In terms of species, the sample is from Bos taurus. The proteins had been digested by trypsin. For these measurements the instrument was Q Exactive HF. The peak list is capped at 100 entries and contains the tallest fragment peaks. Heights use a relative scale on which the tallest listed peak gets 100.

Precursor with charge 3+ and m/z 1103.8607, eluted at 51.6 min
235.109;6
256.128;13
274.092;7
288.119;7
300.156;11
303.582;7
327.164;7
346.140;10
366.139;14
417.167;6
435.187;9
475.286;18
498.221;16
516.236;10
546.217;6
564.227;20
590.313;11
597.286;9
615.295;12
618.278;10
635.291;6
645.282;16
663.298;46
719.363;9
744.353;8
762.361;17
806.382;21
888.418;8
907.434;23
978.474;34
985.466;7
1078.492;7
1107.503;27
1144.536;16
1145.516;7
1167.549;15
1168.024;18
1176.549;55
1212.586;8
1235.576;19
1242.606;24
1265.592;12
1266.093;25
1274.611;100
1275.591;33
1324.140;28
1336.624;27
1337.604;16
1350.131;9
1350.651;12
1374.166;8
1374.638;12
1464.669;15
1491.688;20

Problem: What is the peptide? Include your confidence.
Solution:
1) FSEAEVVPVPVKDM(ox)ETAQTQEATSEDSQLK, probability 99%

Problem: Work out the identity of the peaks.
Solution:
m/z 235.109: b2
m/z 288.119: int. SEA
m/z 300.156: int. AEV
m/z 346.140: b3-18
m/z 435.187: b4
m/z 475.286: y4
m/z 546.217: b5-18
m/z 564.227: b5
m/z 590.313: y5
m/z 645.282: b6-18
m/z 663.298: b6
m/z 719.363: y6
m/z 744.353: b7-18
m/z 762.361: b7
m/z 806.382: y7
m/z 907.434: y8
m/z 978.474: y9
m/z 1078.492: y19^2+
m/z 1107.503: y10
m/z 1167.549: y21-18^2+
m/z 1168.024: y21-17^2+
m/z 1176.549: y21^2+
m/z 1235.576: y11
m/z 1242.606: y23-64^2+
m/z 1265.592: y23-18^2+
m/z 1266.093: y23-17^2+
m/z 1274.611: y23^2+
m/z 1324.140: y24^2+
m/z 1336.624: y12
m/z 1464.669: y13

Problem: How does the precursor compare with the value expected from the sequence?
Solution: Error -0.1 ppm vs. calculated m/z 1103.8608.

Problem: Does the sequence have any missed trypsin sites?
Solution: Uncut after K12; total 1.

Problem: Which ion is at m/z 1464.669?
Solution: That peak, m/z 1464.669, is y13: the last 13 residues (QTQEATSEDSQLK), charge 1+.